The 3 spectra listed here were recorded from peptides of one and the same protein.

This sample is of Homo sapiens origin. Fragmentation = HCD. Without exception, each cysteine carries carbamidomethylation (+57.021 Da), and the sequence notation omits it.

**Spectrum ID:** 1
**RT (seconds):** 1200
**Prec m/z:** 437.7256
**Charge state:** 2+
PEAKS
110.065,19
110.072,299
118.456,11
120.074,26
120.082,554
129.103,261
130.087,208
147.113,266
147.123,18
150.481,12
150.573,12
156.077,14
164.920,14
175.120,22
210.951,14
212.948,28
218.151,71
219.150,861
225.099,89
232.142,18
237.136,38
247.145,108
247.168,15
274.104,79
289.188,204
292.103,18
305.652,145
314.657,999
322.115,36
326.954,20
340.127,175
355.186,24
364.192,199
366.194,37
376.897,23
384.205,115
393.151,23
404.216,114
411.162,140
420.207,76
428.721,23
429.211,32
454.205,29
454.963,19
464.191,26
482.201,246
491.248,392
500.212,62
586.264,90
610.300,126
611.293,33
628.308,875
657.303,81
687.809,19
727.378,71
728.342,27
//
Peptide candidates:
1. FVHSDAAK | 99%
Fragment matches: 110.072 [H immonium], 120.082 [F immonium], 129.103 [y1-H2O], 130.087 [y1-NH3], 147.113 [y1], 218.151 [y2], 219.150 [a2], 225.099 [HS internal], 237.136 [VH internal], 247.145 [b2], 274.104 [SDA internal], 289.188 [y3], 305.652 [y6-H2O++], 314.657 [y6++], 322.115 [HSD-H2O internal], 340.127 [HSD internal], 355.186 [y7-H2O++], 364.192 [y7++], 366.194 [b3-H2O], 384.205 [b3], 404.216 [y4], 411.162 [HSDA internal], 428.721 [parent-H2O++], 429.211 [parent-NH3++], 491.248 [y5], 586.264 [b5], 610.300 [y6-H2O], 628.308 [y6], 657.303 [b6], 727.378 [y7], 728.342 [b7]

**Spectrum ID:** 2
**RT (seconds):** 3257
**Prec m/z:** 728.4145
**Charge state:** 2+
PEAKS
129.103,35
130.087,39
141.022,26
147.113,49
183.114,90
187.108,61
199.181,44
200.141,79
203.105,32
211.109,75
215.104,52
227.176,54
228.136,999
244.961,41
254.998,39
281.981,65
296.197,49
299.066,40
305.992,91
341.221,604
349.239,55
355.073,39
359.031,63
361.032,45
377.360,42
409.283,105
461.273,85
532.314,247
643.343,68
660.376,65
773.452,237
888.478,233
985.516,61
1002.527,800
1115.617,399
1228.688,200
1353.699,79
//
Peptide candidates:
1. LNLLNDLQANSLK | 99%
Fragment matches: 129.103 [y1-H2O], 130.087 [y1-NH3], 147.113 [y1], 199.181 [LL-CO internal], 200.141 [a2], 211.109 [b2-NH3], 227.176 [LL internal], 228.136 [b2], 341.221 [b3], 461.273 [y4], 532.314 [y5], 643.343 [y6-NH3], 660.376 [y6], 773.452 [y7], 888.478 [y8], 985.516 [y9-NH3], 1002.527 [y9], 1115.617 [y10], 1228.688 [y11]

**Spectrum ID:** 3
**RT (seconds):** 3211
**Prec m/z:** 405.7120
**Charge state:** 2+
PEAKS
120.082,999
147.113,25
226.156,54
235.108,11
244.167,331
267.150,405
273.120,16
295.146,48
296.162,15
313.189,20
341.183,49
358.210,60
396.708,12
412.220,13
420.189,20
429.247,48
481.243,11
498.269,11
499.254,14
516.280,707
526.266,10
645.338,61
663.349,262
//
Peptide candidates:
1. FFSANPK | 99%
Fragment matches: 120.082 [F immonium], 147.113 [y1], 226.156 [y2-H2O], 235.108 [FS internal], 244.167 [y2], 267.150 [a2], 273.120 [SAN internal], 295.146 [b2], 341.183 [y3-NH3], 358.210 [y3], 396.708 [parent-H2O++], 412.220 [y4-NH3], 420.189 [FSAN internal], 429.247 [y4], 498.269 [y5-H2O], 499.254 [y5-NH3], 516.280 [y5], 645.338 [y6-H2O], 663.349 [y6]

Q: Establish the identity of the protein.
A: Regulator of G-protein signaling 1 (RGS1, Q08116).

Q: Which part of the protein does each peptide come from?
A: FFSANPK (18-24), FVHSDAAK (140-147), LNLLNDLQANSLK (197-209).

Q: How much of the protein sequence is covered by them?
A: Residues covered: 28; residues in the protein: 209; coverage: 13%.